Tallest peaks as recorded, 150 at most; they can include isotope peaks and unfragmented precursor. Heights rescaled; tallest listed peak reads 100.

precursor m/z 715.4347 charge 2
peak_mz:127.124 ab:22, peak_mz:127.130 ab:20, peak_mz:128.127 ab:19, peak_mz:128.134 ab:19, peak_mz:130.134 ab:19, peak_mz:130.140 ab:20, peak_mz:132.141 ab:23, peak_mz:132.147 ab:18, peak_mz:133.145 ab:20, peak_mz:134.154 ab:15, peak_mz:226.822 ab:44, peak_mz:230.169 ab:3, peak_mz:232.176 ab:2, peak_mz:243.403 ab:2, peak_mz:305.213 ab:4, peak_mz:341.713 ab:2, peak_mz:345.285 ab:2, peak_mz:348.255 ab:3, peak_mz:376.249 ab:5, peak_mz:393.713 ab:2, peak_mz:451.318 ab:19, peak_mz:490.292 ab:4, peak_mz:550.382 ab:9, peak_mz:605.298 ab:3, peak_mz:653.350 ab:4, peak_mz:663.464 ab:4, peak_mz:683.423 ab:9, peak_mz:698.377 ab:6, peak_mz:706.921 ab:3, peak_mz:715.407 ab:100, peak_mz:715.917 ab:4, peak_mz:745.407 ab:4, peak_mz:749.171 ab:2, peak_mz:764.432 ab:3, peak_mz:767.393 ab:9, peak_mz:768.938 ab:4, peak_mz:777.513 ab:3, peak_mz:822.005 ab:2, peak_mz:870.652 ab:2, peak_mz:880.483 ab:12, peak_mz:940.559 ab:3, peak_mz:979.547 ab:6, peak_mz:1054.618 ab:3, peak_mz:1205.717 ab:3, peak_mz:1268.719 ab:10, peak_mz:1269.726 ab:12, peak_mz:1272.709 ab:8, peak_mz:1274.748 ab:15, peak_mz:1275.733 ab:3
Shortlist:
1. [TMTpro]-ANYNIVK[TMTpro] (very high, 99%)
Precursor error: -2.6 ppm
Backbone bonds with an ion: 6 of 6
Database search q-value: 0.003
Species: Bdellovibrio bacteriovorus
Observed mass: 1428.855 Da
Peptide ends: one end was not made by the enzyme
Order not shown by the fragments: none
Fragment ions: y1 451.318, y2 550.382, y3 663.464, y4 777.513, y5 940.559, y6 1054.618, b1 376.249, b2 490.292, b3 653.350, b4 767.393, b5 880.483, b6 979.547, a1 348.255, precursor-NH3++ 706.921, whole tag 305.213, reporter 127.124, reporter 127.130, reporter 128.127, reporter 128.134, reporter 130.134, reporter 130.140, reporter 132.141, reporter 132.147, reporter 133.145, reporter 134.154

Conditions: The digest was prepared with trypsin. Source instrument: Orbitrap Fusion Lumos.